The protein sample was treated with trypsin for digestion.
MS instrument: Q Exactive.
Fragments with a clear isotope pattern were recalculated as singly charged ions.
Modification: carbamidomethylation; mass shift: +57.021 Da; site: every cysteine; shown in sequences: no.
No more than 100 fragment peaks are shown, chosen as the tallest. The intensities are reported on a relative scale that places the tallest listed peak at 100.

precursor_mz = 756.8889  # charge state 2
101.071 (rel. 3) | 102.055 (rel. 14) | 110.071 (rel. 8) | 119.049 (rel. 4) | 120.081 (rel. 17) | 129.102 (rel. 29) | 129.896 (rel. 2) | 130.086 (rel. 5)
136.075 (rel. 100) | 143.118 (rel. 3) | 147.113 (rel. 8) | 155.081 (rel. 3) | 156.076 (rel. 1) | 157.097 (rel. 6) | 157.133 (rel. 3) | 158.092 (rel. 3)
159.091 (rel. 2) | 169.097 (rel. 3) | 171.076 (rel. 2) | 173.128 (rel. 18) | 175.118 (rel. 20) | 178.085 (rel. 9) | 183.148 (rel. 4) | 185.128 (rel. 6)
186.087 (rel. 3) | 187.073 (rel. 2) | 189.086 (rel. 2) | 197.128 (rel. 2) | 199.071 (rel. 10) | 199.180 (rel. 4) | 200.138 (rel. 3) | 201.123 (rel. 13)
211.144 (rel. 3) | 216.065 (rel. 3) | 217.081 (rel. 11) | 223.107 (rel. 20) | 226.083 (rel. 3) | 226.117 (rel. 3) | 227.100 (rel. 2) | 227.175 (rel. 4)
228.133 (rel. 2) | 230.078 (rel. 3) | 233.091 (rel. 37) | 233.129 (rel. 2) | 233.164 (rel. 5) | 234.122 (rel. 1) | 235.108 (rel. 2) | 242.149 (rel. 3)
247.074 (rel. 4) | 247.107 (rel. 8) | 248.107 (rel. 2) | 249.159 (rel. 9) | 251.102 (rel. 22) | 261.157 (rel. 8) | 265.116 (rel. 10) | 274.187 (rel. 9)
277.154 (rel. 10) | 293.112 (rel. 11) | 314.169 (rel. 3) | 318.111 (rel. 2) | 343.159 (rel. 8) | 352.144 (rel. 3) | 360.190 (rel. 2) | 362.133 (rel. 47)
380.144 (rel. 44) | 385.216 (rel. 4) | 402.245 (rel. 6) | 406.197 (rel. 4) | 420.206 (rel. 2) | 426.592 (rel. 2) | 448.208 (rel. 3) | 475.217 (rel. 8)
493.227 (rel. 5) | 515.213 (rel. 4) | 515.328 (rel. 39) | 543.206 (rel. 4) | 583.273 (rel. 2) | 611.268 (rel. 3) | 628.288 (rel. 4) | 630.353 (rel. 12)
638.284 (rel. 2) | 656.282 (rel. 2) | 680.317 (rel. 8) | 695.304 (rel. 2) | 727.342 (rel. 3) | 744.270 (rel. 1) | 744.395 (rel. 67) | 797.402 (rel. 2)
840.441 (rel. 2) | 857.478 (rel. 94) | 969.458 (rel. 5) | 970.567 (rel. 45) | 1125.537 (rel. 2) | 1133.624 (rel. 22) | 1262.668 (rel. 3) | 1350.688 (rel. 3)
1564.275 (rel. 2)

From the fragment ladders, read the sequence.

From precursor m/z 756.8889 and charge 2+, the neutral mass comes to 1511.763 Da.

The y-ion series, read from the C-terminus, with a start of 19.018 (water plus a proton):
y1 175.118: +156.100 = R
y2 274.187: +99.069 = V
y3 402.245: +128.058 = Q
y4 515.328: +113.083 = L/I
y5 630.353: +115.025 = D
y6 744.395: +114.042 = N
y7 857.478: +113.083 = L/I
y8 970.567: +113.089 = L/I
y9 1133.624: +163.057 = Y
y10 1262.668: +129.044 = E
Step from the last y ion to MH+: 250.10 = a mass that would fit S + Y

Starting from a proton (1.007), the b series reads from the N-terminus:
b2 251.102: +250.095 = a mass that would fit S + Y
b3 380.144: +129.042 = E
b4 543.206: +163.062 = Y
b5 656.282: +113.076 = L/I

Result: <250.095>EYLLNDLQVR, incomplete where a mass is shown. Any L could be I.

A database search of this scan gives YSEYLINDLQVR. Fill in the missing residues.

250.095 Da is YS, whose residues add up to 250.095.
The whole peptide comes to 1511.762 Da, against 1511.763 measured.

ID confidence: confident, 99%
Peaks accounted for: 101.071 [Imm-Q] | 102.055 [Imm-E] | 136.075 [Imm-Y] | 158.092 [y1-NH3] | 175.118 [y1] | 189.086 [internal SE-CO] | 199.071 [internal SE-H2O] | 199.180 [internal LI-CO] | 200.138 [internal IN-CO] | 217.081 [internal SE] | 223.107 [a2] | 227.175 [internal LI] | 228.133 [internal IN] | 230.078 [internal ND] | 233.091 [b2-H2O] | 242.149 [internal LQ] | 249.159 [internal YL-CO] | 251.102 [b2] | 265.116 [internal EY-CO] | 274.187 [y2] | 277.154 [internal YL] | 293.112 [internal EY] | 343.159 [internal IND] | 352.144 [a3] | 362.133 [b3-H2O] | 380.144 [b3] | 385.216 [y3-NH3] | 402.245 [y3] | 406.197 [internal EYL] | 493.227 [internal SEYL] | 515.213 [a4] | 515.328 [y4] | 543.206 [b4] | 630.353 [y5] | 638.284 [b5-H2O] | 656.282 [b5] | 744.395 [y6] | 857.478 [y7] | 970.567 [y8] | 1133.624 [y9] | 1262.668 [y10]